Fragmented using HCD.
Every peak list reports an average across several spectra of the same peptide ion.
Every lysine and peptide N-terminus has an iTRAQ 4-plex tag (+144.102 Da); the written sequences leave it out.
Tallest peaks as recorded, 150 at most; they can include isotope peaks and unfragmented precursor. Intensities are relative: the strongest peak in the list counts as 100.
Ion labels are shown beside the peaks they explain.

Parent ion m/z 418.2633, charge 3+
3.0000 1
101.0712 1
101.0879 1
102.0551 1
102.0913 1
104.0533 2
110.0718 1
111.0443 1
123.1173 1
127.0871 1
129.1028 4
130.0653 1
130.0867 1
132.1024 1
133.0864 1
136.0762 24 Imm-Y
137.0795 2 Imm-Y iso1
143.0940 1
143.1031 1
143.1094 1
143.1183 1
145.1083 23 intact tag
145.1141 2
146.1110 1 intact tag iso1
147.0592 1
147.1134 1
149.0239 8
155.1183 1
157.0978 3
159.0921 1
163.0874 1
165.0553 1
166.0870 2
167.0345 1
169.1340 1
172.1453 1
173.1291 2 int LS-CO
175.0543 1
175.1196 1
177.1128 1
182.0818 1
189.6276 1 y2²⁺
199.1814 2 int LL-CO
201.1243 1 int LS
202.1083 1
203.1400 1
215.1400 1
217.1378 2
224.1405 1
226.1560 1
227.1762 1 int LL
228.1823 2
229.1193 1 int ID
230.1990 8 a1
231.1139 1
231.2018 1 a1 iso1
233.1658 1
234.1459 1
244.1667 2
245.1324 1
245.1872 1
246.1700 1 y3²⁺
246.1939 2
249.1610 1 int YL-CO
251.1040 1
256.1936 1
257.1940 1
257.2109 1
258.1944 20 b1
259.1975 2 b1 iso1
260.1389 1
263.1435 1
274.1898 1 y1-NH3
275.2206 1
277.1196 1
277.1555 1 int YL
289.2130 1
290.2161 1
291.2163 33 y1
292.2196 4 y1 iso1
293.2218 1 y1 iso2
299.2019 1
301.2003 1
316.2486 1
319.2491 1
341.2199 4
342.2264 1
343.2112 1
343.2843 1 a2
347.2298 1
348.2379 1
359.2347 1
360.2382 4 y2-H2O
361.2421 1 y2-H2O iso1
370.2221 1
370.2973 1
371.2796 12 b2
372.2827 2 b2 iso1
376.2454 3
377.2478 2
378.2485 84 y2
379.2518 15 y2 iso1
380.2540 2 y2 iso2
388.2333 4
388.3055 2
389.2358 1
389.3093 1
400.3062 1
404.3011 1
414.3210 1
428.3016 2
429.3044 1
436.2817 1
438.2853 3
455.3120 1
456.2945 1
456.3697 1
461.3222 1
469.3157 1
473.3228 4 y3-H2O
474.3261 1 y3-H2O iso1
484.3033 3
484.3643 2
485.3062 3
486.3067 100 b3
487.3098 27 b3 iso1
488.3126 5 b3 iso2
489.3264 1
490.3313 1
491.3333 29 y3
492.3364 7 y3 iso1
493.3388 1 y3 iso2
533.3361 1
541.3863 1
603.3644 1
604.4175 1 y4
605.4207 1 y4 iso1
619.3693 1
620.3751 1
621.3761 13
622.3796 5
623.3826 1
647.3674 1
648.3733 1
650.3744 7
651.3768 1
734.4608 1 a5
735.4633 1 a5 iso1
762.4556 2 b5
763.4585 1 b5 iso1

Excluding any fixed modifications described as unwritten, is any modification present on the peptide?
No, none.

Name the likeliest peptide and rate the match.
1. IIDYLLSK [0.99]